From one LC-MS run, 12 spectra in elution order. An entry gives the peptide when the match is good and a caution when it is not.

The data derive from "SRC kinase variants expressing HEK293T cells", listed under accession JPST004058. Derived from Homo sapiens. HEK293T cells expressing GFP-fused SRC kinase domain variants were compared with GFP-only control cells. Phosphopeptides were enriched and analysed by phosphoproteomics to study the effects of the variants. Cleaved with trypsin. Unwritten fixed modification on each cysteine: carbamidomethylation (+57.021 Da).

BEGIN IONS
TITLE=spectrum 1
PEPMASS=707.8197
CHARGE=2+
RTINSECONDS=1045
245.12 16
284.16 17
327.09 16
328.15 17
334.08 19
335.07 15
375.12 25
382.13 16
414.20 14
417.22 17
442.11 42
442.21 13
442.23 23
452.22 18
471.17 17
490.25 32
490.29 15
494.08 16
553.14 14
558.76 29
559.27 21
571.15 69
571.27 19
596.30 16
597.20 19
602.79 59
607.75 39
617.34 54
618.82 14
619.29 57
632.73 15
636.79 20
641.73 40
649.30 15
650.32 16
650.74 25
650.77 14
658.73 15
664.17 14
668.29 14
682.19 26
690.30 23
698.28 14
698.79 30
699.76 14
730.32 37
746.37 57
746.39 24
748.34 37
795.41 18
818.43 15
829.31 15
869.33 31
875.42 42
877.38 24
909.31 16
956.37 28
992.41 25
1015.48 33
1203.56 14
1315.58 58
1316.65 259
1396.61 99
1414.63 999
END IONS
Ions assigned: 284.16 = b3-H2O; 417.22 = y3; 442.23 = b5-H3PO4; 558.76 = y10-H3PO4^2; 571.27 = b6-H3PO4; 607.75 = y10^2; 617.34 = y5; 746.37 = y6; 875.42 = y7; 1015.48 = y9-H3PO4; 1203.56 = y11-H3PO4
Best match: LSTAS[Phospho]EETVQNR - 0.70; else LST[Phospho]ASEETVQNR - 0.15
Localization is not certain.

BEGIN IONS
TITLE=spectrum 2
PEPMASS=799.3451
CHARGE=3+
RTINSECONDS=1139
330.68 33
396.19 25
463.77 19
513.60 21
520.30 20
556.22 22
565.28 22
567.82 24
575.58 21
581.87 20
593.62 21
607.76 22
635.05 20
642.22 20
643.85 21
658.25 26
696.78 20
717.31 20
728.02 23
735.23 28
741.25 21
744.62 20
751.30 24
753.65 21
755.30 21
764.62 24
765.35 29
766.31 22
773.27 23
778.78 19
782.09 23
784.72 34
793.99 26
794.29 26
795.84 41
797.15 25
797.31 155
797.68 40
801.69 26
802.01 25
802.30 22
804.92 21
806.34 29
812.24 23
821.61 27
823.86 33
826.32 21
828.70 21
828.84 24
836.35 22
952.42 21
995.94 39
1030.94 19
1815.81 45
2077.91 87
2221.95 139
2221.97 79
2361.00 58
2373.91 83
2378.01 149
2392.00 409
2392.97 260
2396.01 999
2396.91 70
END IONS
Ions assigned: 823.86 = y15^2; 952.42 = y18^2; 995.94 = y19^2; 1030.94 = y20-NH3^2; 2077.91 = y20; 2221.95 = y22; 2396.01 = parent
Best match: SSGSSSSGLGTVSNS[Phospho]PASQRT[Phospho]PGK - 0.25; else SSGSSSSGLGTVSNS[Phospho]PAS[Phospho]QRTPGK - 0.05; else SSGSSSSGLGTVS[Phospho]NSPASQRT[Phospho]PGK - 0.05; else anything else - 0.65
Localization is not certain.

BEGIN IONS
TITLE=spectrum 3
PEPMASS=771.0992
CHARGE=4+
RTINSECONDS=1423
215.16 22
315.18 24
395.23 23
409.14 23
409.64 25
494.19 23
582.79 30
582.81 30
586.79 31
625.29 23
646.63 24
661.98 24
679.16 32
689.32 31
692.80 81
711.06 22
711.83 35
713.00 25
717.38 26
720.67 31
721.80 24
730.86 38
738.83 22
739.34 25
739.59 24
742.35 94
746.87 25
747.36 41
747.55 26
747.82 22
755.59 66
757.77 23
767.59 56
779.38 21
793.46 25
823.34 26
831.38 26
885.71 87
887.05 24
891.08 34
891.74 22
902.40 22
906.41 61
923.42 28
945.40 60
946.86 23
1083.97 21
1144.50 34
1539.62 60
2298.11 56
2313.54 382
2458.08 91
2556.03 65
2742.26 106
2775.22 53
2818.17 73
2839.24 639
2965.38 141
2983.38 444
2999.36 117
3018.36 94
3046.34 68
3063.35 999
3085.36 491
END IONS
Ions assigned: 582.79 = y9^2; 689.32 = y16^3; 692.80 = b12-H2O^2; 711.83 = y11^2; 713.00 = y17^3; 738.83 = y24^4; 831.38 = y13-H2O^2; 885.71 = y21^3; 923.42 = y22^3; 945.40 = b8; 2458.08 = y20-H3PO4; 2556.03 = y20; 2818.17 = b23-H2O; 2839.24 = y23
Best match: EIAIVHS[Phospho]DAEKEQEEEEQKQEM[Oxidation]EVK - 0.90
Molecular formula: C124H202N33O54PS
Intensity explained: 24%
Backbone bonds with an ion: 9 of 24

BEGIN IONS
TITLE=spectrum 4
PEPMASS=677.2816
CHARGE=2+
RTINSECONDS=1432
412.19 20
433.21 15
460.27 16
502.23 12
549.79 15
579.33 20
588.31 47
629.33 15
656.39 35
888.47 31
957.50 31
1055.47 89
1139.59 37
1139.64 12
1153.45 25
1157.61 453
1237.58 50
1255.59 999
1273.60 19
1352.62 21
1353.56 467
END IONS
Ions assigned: 412.19 = y6^2; 433.21 = b4-H3PO4; 460.27 = y3; 656.39 = y5; 888.47 = y7-H3PO4; 1055.47 = y8-H3PO4; 1153.45 = y8; 1353.56 = parent
Best match: SLS[Phospho]YS[Phospho]PVERR - 0.80; else S[Phospho]LSYS[Phospho]PVERR - 0.05; else anything else - 0.15
Localization is not certain.

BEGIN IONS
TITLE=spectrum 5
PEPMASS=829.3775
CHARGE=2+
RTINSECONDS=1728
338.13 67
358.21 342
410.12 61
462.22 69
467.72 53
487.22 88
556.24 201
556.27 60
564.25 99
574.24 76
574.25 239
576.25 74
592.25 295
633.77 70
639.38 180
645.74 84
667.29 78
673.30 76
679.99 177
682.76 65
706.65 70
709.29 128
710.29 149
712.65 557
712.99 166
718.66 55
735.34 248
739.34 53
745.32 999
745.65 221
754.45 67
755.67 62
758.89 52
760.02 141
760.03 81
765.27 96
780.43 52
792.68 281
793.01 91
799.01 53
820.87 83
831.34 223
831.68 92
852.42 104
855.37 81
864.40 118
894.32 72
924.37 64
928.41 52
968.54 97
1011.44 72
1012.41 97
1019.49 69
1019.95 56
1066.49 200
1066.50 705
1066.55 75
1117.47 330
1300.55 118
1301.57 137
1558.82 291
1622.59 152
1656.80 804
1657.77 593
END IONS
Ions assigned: 358.21 = y3; 574.25 = b7-H2O; 592.25 = b7; 639.38 = y6; 820.87 = parent-NH3^2; 1066.50 = y9; 1300.55 = b13
Best match: SSSSSGVPYS[Phospho]PAIPNK - 0.35; else SSSSSGVPY[Phospho]SPAIPNK - 0.25; else anything else - 0.40
Localization is not certain.

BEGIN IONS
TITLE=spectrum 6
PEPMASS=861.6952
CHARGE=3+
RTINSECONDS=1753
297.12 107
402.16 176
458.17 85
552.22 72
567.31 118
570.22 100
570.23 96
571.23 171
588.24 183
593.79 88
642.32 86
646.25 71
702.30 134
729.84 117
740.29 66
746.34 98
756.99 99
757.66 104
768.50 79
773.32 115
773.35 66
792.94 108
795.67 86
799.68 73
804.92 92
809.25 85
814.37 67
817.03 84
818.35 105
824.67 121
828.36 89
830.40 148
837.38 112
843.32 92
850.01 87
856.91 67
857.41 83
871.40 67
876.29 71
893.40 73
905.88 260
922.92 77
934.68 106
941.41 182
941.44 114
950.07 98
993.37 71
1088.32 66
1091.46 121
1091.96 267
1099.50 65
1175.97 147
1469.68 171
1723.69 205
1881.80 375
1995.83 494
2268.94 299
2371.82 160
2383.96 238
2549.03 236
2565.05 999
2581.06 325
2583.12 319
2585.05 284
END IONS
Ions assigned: 297.12 = b3-H2O; 402.16 = b4; 570.23 = b5-H2O; 588.24 = b5; 593.79 = y11^2; 702.30 = b6; 773.32 = b7; 828.36 = b16-H3PO4^2; 830.40 = y8; 843.32 = b8-NH3; 856.91 = y17-H3PO4^2; 857.41 = y17-H3PO4^2+i; 905.88 = y17^2; 941.41 = y18^2; 1091.46 = y20^2; 1091.96 = y20^2+i; 1469.68 = y14; 1723.69 = y16; 1881.80 = y18; 1995.83 = y19; 2268.94 = y21
Best match: [Acetyl]-ASNSWNASSS[Phospho]PGEAREDGPEGLDK - 0.75; else [Acetyl]-ASNSWNASS[Phospho]SPGEAREDGPEGLDK - 0.10; else [Acetyl]-ASNSWNAS[Phospho]SSPGEAREDGPEGLDK - 0.05
Localization is not certain.

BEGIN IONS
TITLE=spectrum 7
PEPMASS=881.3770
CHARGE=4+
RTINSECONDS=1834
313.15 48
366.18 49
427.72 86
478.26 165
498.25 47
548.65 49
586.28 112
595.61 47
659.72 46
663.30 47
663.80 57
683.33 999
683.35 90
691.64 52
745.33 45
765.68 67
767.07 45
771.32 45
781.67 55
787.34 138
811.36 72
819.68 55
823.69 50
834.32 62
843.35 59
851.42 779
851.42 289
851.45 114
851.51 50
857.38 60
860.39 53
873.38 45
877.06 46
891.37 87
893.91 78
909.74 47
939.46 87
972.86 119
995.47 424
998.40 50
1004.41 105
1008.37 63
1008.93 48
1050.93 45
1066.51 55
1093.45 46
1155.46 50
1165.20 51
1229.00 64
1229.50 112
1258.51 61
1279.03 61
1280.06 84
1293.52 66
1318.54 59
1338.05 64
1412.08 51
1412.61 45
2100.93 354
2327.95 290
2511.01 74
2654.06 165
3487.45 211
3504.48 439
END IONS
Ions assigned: 313.15 = int(APGS); 498.25 = y10^2; 586.28 = y5; 663.80 = b13-NH3^2; 683.33 = y6; 811.36 = y16-H3PO4^2; 851.42 = y8; 873.38 = y24^3; 995.47 = y10; 1066.51 = y11; 1155.46 = b21-H2O^2; 1229.00 = b22^2; 1229.50 = b22^2+i; 1412.08 = b27-NH3^2; 2100.93 = b20-H3PO4; 2327.95 = b21; 2511.01 = b23-NH3; 2654.06 = b25-H2O
Best match: QVLT[Phospho]APGSAGQPRSEDEDS[Phospho]LEEAGSPAPGPCPR - 0.30; else QVLT[Phospho]APGSAGQPRS[Phospho]EDEDSLEEAGSPAPGPCPR - 0.20; else QVLT[Phospho]APGS[Phospho]AGQPRSEDEDSLEEAGSPAPGPCPR - 0.15; else QVLTAPGS[Phospho]AGQPRSEDEDS[Phospho]LEEAGSPAPGPCPR - 0.10; else anything else - 0.25
Localization is not certain.

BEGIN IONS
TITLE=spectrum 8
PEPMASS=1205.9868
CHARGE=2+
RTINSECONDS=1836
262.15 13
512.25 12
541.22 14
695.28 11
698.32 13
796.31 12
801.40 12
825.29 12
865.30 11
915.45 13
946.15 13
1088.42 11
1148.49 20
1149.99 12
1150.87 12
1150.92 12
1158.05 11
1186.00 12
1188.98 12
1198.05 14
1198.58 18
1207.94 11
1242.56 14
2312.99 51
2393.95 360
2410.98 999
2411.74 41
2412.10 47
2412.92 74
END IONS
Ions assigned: 262.15 = y2; 698.32 = b6-H3PO4; 796.31 = b6; 801.40 = y7; 915.45 = y8; 1242.56 = y11; 2410.98 = parent
Best match: QHYLSS[Phospho]EDEPDDNPDVLDSR - 0.35; else QHY[Phospho]LSSEDEPDDNPDVLDSR - 0.30; else QHYLS[Phospho]SEDEPDDNPDVLDSR - 0.25
Localization is not certain.

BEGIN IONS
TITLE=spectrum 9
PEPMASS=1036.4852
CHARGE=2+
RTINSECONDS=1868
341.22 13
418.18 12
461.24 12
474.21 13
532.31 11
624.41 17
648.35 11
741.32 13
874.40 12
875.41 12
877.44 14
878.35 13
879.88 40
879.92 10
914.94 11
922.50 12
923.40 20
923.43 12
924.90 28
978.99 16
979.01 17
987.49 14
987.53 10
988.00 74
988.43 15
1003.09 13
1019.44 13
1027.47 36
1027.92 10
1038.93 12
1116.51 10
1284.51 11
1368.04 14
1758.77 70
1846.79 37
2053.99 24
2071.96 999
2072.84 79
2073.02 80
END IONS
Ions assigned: 532.31 = y5; 741.32 = b6; 874.40 = y16-H3PO4^2; 877.44 = y8; 879.88 = y15^2; 923.40 = y16^2; 987.49 = parent-H3PO4^2; 1027.47 = parent-H2O^2; 1758.77 = y15; 2071.96 = parent
Best match: LLSPYS[Phospho]PQTQETDSAVQK - 0.70; else LLSPY[Phospho]SPQTQETDSAVQK - 0.15; else anything else - 0.15
Localization is not certain.

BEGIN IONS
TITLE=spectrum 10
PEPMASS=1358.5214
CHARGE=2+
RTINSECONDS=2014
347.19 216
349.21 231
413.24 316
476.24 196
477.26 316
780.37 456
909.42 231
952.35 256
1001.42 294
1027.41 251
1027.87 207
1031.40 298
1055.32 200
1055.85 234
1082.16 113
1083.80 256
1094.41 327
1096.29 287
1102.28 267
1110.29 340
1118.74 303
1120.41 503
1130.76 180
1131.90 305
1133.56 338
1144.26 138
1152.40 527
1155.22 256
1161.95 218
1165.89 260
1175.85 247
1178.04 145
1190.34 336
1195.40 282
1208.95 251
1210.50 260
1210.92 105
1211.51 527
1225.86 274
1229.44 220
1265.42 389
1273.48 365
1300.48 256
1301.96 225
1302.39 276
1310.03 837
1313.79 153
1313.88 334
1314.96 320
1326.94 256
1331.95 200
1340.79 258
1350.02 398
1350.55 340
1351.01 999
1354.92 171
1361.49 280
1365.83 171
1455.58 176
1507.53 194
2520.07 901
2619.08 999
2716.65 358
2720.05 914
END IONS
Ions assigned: 349.21 = y3; 413.24 = b4; 477.26 = y5; 780.37 = y8; 909.42 = y9; 1152.40 = y21^2; 1208.95 = y22^2; 1210.50 = y12; 1350.02 = parent-NH3^2
Best match: ALDIS[Phospho]LS[Phospho]SGEEDEGDEEDSTAGTTK - 0.45; else ALDIS[Phospho]LSS[Phospho]GEEDEGDEEDSTAGTTK - 0.30; else ALDISLS[Phospho]S[Phospho]GEEDEGDEEDSTAGTTK - 0.15
Localization is not certain.

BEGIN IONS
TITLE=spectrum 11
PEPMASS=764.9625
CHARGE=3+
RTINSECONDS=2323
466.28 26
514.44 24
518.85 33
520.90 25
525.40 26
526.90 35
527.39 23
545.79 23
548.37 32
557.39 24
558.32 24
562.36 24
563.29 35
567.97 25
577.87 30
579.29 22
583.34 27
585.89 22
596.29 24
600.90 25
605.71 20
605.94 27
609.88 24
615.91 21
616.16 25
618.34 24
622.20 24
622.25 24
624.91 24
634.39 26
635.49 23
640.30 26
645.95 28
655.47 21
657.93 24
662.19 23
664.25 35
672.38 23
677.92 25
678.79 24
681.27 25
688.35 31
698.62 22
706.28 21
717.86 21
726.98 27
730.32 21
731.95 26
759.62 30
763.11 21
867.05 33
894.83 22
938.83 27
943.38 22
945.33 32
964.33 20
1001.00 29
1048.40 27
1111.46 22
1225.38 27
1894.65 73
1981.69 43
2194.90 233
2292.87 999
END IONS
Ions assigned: 545.79 = b10-H3PO4^2; 938.83 = y15-H2O^2; 1225.38 = y10-NH3; 1894.65 = y15; 1981.69 = y16; 2292.87 = parent
Best match: TPLSFT[Phospho]NPLHSDDSDS[Phospho]DER - 0.10; else TPLSFT[Phospho]NPLHSDDS[Phospho]DSDER - 0.10; else T[Phospho]PLSFTNPLHSDDSDS[Phospho]DER - 0.05; else anything else - 0.75
Localization is not certain.

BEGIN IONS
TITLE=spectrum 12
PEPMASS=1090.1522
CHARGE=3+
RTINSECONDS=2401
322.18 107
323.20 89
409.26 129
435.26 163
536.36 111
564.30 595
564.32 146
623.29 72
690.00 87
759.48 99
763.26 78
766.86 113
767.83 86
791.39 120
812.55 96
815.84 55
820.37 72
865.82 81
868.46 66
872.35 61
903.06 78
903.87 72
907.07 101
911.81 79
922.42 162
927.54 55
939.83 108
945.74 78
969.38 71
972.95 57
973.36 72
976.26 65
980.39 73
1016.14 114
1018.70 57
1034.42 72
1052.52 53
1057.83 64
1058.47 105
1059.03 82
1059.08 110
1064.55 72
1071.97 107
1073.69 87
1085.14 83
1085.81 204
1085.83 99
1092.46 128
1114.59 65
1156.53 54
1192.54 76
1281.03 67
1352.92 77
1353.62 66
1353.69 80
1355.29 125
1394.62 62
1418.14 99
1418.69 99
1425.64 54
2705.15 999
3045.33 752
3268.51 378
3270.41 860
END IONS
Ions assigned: 322.18 = b3; 435.26 = b4; 564.30 = b5; 922.42 = y17^2; 1059.03 = y21-H3PO4^2; 1064.55 = b21-H3PO4^2; 1156.53 = y22^2; 1425.64 = b13; 2705.15 = y25
Best match: [Gln->pyro-Glu]-QLPLEPES[Phospho]PSGQVGPRPAPPQEES[Phospho]PSSEAK - 0.75; else [Gln->pyro-Glu]-QLPLEPES[Phospho]PSGQVGPRPAPPQEESPS[Phospho]SEAK - 0.05; else anything else - 0.20
Localization is not certain.